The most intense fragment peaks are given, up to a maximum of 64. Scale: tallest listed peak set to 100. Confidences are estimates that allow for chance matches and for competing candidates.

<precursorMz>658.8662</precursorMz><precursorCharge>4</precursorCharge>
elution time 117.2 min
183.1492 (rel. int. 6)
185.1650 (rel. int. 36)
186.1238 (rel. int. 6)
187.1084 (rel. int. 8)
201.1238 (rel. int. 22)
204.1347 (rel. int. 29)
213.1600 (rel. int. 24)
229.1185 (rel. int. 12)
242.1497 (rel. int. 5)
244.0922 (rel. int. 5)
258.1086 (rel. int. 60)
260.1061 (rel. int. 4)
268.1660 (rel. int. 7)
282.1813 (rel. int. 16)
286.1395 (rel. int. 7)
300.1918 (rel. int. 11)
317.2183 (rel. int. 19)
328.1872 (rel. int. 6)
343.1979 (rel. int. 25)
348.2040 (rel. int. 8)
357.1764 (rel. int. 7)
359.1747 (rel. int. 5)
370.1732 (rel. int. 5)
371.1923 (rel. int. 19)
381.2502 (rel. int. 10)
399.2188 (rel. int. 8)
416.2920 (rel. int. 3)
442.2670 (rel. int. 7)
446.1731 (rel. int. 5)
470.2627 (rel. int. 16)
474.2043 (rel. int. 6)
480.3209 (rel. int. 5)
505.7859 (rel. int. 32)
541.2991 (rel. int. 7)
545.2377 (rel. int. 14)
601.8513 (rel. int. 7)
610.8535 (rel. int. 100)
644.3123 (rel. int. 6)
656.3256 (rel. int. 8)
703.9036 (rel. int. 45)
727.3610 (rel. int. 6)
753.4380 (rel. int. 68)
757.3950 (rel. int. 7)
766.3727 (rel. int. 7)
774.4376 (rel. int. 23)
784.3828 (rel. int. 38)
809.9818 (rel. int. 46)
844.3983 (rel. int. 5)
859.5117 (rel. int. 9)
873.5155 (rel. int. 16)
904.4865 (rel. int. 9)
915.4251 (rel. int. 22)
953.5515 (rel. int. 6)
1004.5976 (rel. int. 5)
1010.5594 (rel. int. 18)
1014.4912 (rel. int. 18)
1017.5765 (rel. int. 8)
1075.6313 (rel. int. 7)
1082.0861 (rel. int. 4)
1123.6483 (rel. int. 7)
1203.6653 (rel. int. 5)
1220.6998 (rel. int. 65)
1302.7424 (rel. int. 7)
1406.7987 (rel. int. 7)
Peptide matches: {"AADIVADAGMVIVSVPIHVTEQVIGK": 0.99}
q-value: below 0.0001; Protein: T-protein (tyrA, P07023); Location: 136-161; Taxon: Escherichia coli
Annotated peaks: 185.1650 [int. IV-CO]; 186.1238 [y2-H2O]; 187.1084 [y2-NH3]; 201.1238 [int. VT]; 204.1347 [y2]; 213.1600 [int. IV]; 229.1185 [int. DI]; 244.0922 [int. DAG]; 258.1086 [b3]; 260.1061 [int. AGM]; 286.1395 [int. VAD]; 300.1918 [y3-NH3]; 317.2183 [y3]; 328.1872 [int. DIV]; 343.1979 [a4]; 348.2040 [int. PIH]; 357.1764 [int. EQV]; 359.1747 [int. AGMV]; 371.1923 [b4]; 416.2920 [y4]; 442.2670 [a5]; 470.2627 [b5]; 505.7859 [y9^2]; 541.2991 [b6]; 601.8513 [y11-H2O^2]; 610.8535 [y11^2]; 656.3256 [b7]; 703.9036 [y13^2]; 727.3610 [b8]; 753.4380 [y14^2]; 766.3727 [b9-H2O]; 774.4376 [y7]; 784.3828 [b9]; 809.9818 [y15^2]; 859.5117 [y16^2]; 915.4251 [b10]; 953.5515 [y18^2]; 1010.5594 [y9]; 1014.4912 [b11]; 1082.0861 [y21^2]; 1123.6483 [y10]; 1203.6653 [y11-NH3]; 1220.6998 [y11]; 1302.7424 [y12-NH3]; 1406.7987 [y13]

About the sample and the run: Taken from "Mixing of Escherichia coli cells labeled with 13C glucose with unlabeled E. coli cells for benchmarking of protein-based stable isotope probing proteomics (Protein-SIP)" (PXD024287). Biological source: Escherichia coli. Conditions of this sample: strain: K-12; material: cell pellet; medium: M9 minimal medium with glucose. The protease used was trypsin. Instrument: Q Exactive Plus; fragmentation: HCD.